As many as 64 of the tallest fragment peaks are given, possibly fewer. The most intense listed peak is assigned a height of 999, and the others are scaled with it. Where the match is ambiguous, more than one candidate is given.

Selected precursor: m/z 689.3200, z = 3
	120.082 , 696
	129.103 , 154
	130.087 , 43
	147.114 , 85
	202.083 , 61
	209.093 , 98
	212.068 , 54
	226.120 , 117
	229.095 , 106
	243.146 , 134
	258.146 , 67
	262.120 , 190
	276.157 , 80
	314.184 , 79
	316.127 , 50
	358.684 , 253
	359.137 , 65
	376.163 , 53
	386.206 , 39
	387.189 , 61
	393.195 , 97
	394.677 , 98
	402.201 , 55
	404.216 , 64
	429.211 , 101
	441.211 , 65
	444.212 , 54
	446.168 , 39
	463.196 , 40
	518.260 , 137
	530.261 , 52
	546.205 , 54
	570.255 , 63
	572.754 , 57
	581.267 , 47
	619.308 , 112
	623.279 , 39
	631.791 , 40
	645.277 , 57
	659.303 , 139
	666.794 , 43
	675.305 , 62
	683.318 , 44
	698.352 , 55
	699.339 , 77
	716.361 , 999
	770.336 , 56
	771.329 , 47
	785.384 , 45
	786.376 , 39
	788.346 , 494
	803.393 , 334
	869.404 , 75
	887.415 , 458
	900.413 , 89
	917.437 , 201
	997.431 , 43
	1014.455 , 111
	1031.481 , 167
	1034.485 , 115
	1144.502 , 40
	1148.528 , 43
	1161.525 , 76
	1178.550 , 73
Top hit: NKADTEEVFNNSPTNQEK isolated at M+1
Assignment confidence: fairly confident
Could also be: none close
Calculated monoisotopic mass: 2063.9396 Da
Cleavages seen: 16 of 17
Measured neutral mass: 2064.938 Da (M+1 peak)
Residues the ladder does not order: N1-K2
Peak labels:
	120.082 , 696 "imm(F)"
	129.103 , 154 "y1-H2O"
	130.087 , 43 "y1-NH3"
	147.114 , 85 "y1"
	202.083 , 61 "int(NS)"
	209.093 , 98 "unassigned"
	212.068 , 54 "unassigned"
	226.120 , 117 "b2-NH3"
	229.095 , 106 "int(NN)"
	243.146 , 134 "b2"
	258.146 , 67 "y2-H2O"
	262.120 , 190 "int(FN)"
	276.157 , 80 "y2"
	314.184 , 79 "b3"
	316.127 , 50 "int(NNS)"
	358.684 , 253 "y6++"
	359.137 , 65 "unassigned"
	376.163 , 53 "int(FNN)"
	386.206 , 39 "y3-H2O"
	387.189 , 61 "y3-NH3"
	393.195 , 97 "y7-H2O++"
	394.677 , 98 "b7++"
	402.201 , 55 "y7++"
	404.216 , 64 "y3"
	429.211 , 101 "b4"
	441.211 , 65 "int(PTNQ)"
	444.212 , 54 "b8++"
	446.168 , 39 "unassigned"
	463.196 , 40 "int(FNNS)"
	518.260 , 137 "y4"
	530.261 , 52 "b5"
	546.205 , 54 "unassigned"
	570.255 , 63 "int(PTNQE)"
	572.754 , 57 "unassigned"
	581.267 , 47 "y10-NH3++"
	619.308 , 112 "y5"
	623.279 , 39 "b11-NH3++"
	631.791 , 40 "b11++"
	645.277 , 57 "unassigned"
	659.303 , 139 "b6"
	666.794 , 43 "b12-NH3++"
	675.305 , 62 "b12++"
	683.318 , 44 "precursor-NH3+++"
	698.352 , 55 "y6-H2O"
	699.339 , 77 "y6-NH3"
	716.361 , 999 "y6"
	770.336 , 56 "b7-H2O"
	771.329 , 47 "unassigned"
	785.384 , 45 "y7-H2O"
	786.376 , 39 "unassigned"
	788.346 , 494 "b7"
	803.393 , 334 "y7"
	869.404 , 75 "b8-H2O"
	887.415 , 458 "b8"
	900.413 , 89 "y8-NH3"
	917.437 , 201 "y8"
	997.431 , 43 "unassigned"
	1014.455 , 111 "y9-NH3"
	1031.481 , 167 "y9"
	1034.485 , 115 "b9"
	1144.502 , 40 "unassigned"
	1148.528 , 43 "b10"
	1161.525 , 76 "y10-NH3"
	1178.550 , 73 "y10"

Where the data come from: Sample organism: Homo sapiens. The protein sample was treated with trypsin for digestion. Note that fragmentation was by HCD.